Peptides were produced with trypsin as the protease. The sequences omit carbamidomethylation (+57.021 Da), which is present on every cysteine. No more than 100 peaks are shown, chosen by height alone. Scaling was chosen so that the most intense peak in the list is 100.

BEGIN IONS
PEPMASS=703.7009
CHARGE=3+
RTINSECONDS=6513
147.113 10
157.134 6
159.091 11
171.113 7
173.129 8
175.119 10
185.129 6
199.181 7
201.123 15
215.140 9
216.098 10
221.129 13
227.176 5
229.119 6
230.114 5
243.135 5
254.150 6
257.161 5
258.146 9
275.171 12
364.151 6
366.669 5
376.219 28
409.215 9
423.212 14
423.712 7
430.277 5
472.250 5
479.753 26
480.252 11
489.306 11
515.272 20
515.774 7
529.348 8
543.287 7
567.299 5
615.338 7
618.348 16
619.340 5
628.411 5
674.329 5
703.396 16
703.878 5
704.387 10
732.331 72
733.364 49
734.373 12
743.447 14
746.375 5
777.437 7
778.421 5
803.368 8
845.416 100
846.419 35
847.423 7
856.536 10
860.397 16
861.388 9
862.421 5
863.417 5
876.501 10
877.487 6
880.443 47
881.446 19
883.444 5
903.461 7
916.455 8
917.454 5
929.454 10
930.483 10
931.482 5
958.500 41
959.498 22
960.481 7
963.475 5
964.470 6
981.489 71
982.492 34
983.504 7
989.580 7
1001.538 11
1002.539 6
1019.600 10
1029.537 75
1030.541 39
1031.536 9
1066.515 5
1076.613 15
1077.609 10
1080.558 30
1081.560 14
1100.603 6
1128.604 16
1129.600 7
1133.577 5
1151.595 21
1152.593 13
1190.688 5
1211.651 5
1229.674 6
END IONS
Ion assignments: y1+ = 147.113, int. LA-CO = 157.134, int. AV = 171.113, int. VT-CO = 173.129, int. LA = 185.129, int. IL-CO = 199.181, int. VT = 201.123, int. LT = 215.140, int. IL = 227.176, int. DI = 229.119, int. TQ = 230.114, int. EL = 243.135, y2-H2O+ = 257.161, y2-NH3+ = 258.146, y2+ = 275.171, int. TFD = 364.151, b6++ = 366.669, y3+ = 376.219, b7++ = 423.212, b7++ isotope = 423.712, b8++ = 479.753, b8++ isotope = 480.252, y4+ = 489.306, b9++ = 515.272, b9++ isotope = 515.774, y10-H2O++ = 567.299, y5+ = 618.348, b6+ = 732.331, b13++ = 746.375, b7+ = 845.416, b7+ isotope = 846.419, b7+ 2nd isotope = 847.423, y7+ = 880.443, y7+ isotope = 881.446, b8+ = 958.500, b8+ isotope = 959.498, y8-H2O+ = 963.475, y8-NH3+ = 964.470, y8+ = 981.489, y8+ isotope = 982.492, y8+ 2nd isotope = 983.504, a9+ = 1001.538, a9+ isotope = 1002.539, b9+ = 1029.537, b9+ isotope = 1030.541, b9+ 2nd isotope = 1031.536, y9+ = 1080.558, y9+ isotope = 1081.560, a10+ = 1100.603, b10+ = 1128.604, b10+ isotope = 1129.600, y10-H2O+ = 1133.577, y10+ = 1151.595, y10+ isotope = 1152.593, b11-H2O+ = 1211.651
Ranked matches:
- YRPEADILAVTFDELTQK, 0.99
Observed mass: 2108.081 Da
Order not fixed by the main ion series: Y1-D6, F12-D13